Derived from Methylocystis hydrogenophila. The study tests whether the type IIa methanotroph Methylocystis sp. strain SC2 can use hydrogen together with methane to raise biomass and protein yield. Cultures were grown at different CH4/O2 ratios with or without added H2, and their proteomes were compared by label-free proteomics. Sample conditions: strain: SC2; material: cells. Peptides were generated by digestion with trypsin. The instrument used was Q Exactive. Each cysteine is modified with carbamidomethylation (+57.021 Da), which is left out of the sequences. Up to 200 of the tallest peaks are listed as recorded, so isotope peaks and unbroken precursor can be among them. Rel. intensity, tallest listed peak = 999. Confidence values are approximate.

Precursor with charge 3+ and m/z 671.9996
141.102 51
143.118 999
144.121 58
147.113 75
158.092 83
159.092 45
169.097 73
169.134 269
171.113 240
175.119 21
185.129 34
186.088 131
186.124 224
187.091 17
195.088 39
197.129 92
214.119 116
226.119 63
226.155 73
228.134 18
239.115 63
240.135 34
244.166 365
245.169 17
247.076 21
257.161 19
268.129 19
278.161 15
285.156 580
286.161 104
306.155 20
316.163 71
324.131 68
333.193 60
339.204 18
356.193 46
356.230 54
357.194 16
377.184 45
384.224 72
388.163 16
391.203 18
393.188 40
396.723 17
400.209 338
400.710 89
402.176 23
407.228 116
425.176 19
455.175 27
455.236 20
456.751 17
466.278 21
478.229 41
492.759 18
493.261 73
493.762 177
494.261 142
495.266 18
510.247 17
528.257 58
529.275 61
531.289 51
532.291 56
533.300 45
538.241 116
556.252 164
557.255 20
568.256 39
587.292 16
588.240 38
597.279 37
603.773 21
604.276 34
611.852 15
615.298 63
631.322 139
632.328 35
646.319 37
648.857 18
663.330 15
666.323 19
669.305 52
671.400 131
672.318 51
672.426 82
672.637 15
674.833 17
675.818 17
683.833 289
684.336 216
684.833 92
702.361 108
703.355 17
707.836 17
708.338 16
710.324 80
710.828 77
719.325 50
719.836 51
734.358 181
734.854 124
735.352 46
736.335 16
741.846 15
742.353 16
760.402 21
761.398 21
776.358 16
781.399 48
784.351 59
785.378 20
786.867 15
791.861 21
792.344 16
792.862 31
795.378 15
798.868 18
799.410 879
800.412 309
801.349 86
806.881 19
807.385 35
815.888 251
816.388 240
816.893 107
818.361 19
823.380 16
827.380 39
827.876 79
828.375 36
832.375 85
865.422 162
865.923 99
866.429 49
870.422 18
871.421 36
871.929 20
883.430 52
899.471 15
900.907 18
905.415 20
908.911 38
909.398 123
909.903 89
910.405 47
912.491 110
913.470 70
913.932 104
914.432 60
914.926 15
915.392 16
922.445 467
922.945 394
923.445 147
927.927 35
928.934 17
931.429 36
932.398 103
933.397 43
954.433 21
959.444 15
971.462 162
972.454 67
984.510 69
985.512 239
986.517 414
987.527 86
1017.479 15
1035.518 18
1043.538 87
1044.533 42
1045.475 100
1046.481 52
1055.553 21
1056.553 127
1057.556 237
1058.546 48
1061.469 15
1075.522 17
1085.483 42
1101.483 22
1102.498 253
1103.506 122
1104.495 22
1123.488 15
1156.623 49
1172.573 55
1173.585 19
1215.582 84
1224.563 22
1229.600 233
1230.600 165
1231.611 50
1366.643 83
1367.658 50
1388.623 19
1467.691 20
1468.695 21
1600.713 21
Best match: GINVYTHGEMLPAHSYPK [0.99]
Molecular formula: C91H136N24O26S
Monoisotopic mass: 2012.9778 Da
Precursor error: -0.4 ppm
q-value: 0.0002
Order not fixed by the main ion series: G1-I2, H14-S15
Marked peaks:
141.102 → internal PA-CO
143.118 → a2
144.121 → a2 isotope
147.113 → y1
169.097 → internal PA
171.113 → b2
186.124 → internal NV-CO
195.088 → internal HG
214.119 → internal NV
226.155 → y2-H2O
228.134 → internal IN
239.115 → internal TH
244.166 → y2
245.169 → y2 isotope
257.161 → a3
268.129 → b3-NH3
285.156 → b3
286.161 → b3 isotope
306.155 → internal PAH
316.163 → y5^2
324.131 → internal HGE
356.230 → a4
377.184 → internal NVY
384.224 → b4
388.163 → internal HSY
391.203 → y7-H2O^2
393.188 → internal PAHS
400.209 → y7^2
400.710 → y7^2 isotope
402.176 → internal YTH
407.228 → y3
425.176 → internal THGE
455.175 → internal HGEM
456.751 → y8^2
478.229 → internal NVYT
529.275 → b5-H2O
556.252 → internal PAHSY
557.255 → internal PAHSY isotope
615.298 → y11^2
631.322 → y5
632.328 → y5 isotope
666.323 → prec-NH3^3
674.833 → y12-H2O^2
683.833 → y12^2
684.336 → y12^2 isotope
684.833 → y12^2 2nd isotope
702.361 → y6
734.358 → y13^2
734.854 → y13^2 isotope
735.352 → y13^2 2nd isotope
781.399 → y7-H2O
795.378 → b15-H2O^2
799.410 → y7
800.412 → y7 isotope
806.881 → y14-H2O^2
807.385 → y14-H2O^2 isotope
815.888 → y14^2
816.388 → y14^2 isotope
816.893 → y14^2 2nd isotope
865.422 → y15^2
865.923 → y15^2 isotope
866.429 → y15^2 2nd isotope
912.491 → y8
913.932 → y16-NH3^2
914.432 → y16-NH3^2 isotope
914.926 → y16-NH3^2 2nd isotope
922.445 → y16^2
922.945 → y16^2 isotope
923.445 → y16^2 2nd isotope
954.433 → b9-NH3
971.462 → b9
1043.538 → y9
1044.533 → y9 isotope
1102.498 → b10
1103.506 → b10 isotope
1172.573 → y10
1173.585 → y10 isotope
1215.582 → b11
1229.600 → y11
1230.600 → y11 isotope
1231.611 → y11 2nd isotope